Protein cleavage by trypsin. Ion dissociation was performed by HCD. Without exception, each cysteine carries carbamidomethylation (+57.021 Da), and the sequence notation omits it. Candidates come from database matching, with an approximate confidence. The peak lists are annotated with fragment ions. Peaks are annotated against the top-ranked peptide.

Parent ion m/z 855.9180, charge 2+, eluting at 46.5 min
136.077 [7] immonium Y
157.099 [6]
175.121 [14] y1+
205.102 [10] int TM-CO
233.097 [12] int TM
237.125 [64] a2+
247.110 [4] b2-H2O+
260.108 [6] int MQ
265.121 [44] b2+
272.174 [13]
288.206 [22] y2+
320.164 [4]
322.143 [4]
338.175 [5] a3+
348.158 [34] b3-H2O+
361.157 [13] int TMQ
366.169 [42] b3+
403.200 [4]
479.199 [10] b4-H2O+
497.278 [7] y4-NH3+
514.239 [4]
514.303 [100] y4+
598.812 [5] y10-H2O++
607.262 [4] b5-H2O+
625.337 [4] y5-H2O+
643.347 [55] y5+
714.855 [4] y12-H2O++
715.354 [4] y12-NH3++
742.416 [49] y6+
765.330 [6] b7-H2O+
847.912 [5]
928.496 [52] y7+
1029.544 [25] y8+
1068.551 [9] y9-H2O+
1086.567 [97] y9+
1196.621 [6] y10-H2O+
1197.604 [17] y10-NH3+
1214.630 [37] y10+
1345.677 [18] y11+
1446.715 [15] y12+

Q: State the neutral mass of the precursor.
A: Neutral mass: 1709.821 Da; formula: (m/z − 1.00728) × 2.

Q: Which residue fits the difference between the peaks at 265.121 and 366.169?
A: That is a gap of 101.048, so it matches threonine (T) (residue mass 101.048).

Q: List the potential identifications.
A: TYTMQGTWVEPELR
Est. probability: 99%
Runners-up: none in contention

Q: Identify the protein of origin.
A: Kinesin-like protein KIF3C (KIF3C, O14782), residues 104 to 117.

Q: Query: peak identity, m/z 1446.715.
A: m/z 1446.715 is labelled y12+, which refers to the last 12 residues (TMQGTWVEPELR), charge 1+.

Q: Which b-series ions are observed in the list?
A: b2 and b3.

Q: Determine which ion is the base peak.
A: Identity of m/z 514.303: y4+ - the last 4 residues (PELR), charge 1+.